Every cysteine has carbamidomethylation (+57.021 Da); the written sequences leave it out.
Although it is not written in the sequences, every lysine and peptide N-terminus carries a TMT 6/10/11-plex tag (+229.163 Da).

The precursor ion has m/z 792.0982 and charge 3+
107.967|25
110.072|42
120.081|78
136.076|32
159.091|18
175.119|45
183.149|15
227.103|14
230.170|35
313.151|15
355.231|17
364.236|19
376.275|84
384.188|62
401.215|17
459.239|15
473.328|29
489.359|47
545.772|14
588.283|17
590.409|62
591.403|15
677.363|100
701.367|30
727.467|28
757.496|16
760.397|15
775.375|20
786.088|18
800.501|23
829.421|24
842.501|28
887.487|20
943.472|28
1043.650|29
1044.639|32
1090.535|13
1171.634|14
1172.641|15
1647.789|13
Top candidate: NDEIQNFIDTLN[+0.9840]HTLK (0.98)
Mods: deamidation on N12; Elemental formula: C99[13C]8H170N24[15N]2O34; Error: +6.1 ppm; Share of listed intensity explained: 51%; Backbone bonds with an ion: 11 of 15; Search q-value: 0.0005
Peak labels: 376.275 is y1; 489.359 is y2; 590.409 is y3; 727.467 is y4; 364.236 is y4²⁺; 842.501 is y5; 459.239 is b2; 588.283 is b3; 701.367 is b4; 829.421 is b5; 943.472 is b6; 1090.535 is b7; 1647.789 is b12; 355.231 is y4-H2O²⁺; 786.088 is precursor-H2O³⁺; 110.072 is Imm-H; 120.081 is Imm-F; 230.170 is tag ion

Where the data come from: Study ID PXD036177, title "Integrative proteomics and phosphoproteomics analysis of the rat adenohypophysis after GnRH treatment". The sample analysed here came from Rattus norvegicus. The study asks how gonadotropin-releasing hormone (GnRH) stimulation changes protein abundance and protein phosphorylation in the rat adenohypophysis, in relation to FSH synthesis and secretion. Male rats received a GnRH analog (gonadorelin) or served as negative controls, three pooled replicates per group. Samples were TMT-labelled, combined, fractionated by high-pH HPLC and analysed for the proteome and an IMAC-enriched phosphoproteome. Conditions of this sample: material: adenohypophysis; multiplexed conditions: negative control and GnRH (gonadorelin) treated. Digested with trypsin. Fragmentation by HCD; spectra measured on Q Exactive HF.